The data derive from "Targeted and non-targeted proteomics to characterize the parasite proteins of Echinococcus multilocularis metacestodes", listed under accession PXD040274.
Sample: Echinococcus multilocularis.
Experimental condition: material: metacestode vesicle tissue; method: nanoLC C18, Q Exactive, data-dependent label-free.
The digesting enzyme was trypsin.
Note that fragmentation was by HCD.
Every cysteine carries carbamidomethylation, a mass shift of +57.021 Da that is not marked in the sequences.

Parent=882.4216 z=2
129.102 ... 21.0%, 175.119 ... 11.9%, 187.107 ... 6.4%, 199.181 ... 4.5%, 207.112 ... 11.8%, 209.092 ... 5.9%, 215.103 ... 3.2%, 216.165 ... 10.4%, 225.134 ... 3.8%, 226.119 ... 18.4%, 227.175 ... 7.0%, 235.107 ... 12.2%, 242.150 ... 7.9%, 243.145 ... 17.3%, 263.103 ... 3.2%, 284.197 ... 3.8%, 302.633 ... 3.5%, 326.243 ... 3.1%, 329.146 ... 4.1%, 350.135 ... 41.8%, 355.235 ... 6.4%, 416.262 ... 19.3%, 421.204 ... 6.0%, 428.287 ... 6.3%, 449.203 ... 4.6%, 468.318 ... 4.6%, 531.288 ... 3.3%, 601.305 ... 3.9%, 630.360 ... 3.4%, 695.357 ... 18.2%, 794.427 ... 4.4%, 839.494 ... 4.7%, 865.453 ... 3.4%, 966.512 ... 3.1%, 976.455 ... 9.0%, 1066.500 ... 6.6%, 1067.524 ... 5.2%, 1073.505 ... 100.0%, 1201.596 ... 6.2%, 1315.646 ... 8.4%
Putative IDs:
* SFDVNKPGCEVDQLR	99%
PTMs: only the fixed ones
Formula: C74H118N22O26S
Calculated monoisotopic mass: 1762.8308 Da
Cleavages seen: 10 of 14
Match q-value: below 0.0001
Protein match: protein-synthesizing GTPase (EmuJ_000490900, A0A068XYW2)
Precursor neutral mass: 1762.829 Da
Peak assignments: y9 (1073.505) | b3 (350.135) | y3 (416.262) | int. NK (243.145) | b2 (235.107) | y1 (175.119) | a2 (207.112) | y8 (976.455) | y11 (1315.646) | int. QL (242.150) | int. DV-CO (187.107) | y10 (1201.596) | b4 (449.203) | int. DVN (329.146) | y10++ (601.305) | y5 (630.360) | y4 (531.288) | int. DV (215.103) | int. FD (263.103)